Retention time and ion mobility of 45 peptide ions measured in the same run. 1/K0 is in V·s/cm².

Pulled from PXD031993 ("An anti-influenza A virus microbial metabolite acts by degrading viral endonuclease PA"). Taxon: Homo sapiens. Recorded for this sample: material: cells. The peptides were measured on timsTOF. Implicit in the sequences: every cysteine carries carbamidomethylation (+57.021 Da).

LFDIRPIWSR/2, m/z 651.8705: 64.2 min, 1/K0 0.980
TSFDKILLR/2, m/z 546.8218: 44.1 min, 1/K0 0.931
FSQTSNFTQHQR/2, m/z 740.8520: 10.8 min, 1/K0 1.059
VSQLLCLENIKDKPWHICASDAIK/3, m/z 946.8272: 57.0 min, 1/K0 1.092
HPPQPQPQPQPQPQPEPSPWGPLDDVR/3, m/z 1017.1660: 50.0 min, 1/K0 1.037
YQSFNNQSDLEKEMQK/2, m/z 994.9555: 28.6 min, 1/K0 1.183
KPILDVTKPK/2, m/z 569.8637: 14.1 min, 1/K0 0.933
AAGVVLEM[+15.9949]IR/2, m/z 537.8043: 36.6 min, 1/K0 0.895
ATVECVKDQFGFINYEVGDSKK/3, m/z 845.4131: 49.6 min, 1/K0 1.071
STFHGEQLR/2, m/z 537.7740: 9.9 min, 1/K0 0.894
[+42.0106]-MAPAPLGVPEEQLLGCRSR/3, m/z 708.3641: 60.2 min, 1/K0 0.890
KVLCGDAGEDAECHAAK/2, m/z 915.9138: 7.7 min, 1/K0 1.104
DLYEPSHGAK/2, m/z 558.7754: 10.4 min, 1/K0 0.907
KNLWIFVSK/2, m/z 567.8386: 49.8 min, 1/K0 0.908
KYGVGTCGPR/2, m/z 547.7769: 7.8 min, 1/K0 0.893
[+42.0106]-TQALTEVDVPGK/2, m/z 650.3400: 52.9 min, 1/K0 0.961
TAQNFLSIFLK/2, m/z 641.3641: 83.1 min, 1/K0 0.962
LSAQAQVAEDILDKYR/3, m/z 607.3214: 58.6 min, 1/K0 0.870
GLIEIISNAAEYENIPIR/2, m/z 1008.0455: 83.6 min, 1/K0 1.173
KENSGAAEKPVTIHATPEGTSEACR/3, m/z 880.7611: 10.8 min, 1/K0 0.974
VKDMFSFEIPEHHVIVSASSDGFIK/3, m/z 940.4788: 61.9 min, 1/K0 1.068
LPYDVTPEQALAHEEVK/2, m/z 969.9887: 46.9 min, 1/K0 1.182
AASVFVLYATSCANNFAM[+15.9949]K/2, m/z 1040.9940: 70.3 min, 1/K0 1.324
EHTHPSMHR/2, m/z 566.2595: 3.7 min, 1/K0 0.861
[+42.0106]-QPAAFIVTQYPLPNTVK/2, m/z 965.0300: 48.6 min, 1/K0 1.224
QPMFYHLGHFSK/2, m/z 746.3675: 33.9 min, 1/K0 1.071
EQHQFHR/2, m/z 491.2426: 5.9 min, 1/K0 0.819
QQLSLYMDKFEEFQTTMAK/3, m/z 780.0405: 68.3 min, 1/K0 0.985
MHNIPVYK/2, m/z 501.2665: 16.1 min, 1/K0 0.862
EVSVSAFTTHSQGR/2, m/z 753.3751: 25.4 min, 1/K0 1.030
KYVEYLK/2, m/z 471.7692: 16.0 min, 1/K0 0.850
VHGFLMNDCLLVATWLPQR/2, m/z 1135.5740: 81.6 min, 1/K0 1.275
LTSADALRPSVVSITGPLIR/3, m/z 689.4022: 65.1 min, 1/K0 0.915
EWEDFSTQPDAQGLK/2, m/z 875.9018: 44.8 min, 1/K0 1.092
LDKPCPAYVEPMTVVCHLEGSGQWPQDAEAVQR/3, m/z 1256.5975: 67.3 min, 1/K0 1.131
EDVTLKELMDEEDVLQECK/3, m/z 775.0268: 67.1 min, 1/K0 0.900
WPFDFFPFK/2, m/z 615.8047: 89.2 min, 1/K0 0.922
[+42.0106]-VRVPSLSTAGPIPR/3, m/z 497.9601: 42.6 min, 1/K0 0.835
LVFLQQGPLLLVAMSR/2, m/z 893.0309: 88.5 min, 1/K0 1.148
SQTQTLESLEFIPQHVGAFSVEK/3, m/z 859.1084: 72.1 min, 1/K0 0.990
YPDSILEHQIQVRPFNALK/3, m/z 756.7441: 56.9 min, 1/K0 1.011
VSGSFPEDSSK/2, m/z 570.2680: 13.1 min, 1/K0 0.892
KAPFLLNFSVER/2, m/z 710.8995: 59.2 min, 1/K0 1.004
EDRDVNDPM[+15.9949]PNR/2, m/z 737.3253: 8.1 min, 1/K0 0.997
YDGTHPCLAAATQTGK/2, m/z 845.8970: 17.5 min, 1/K0 1.082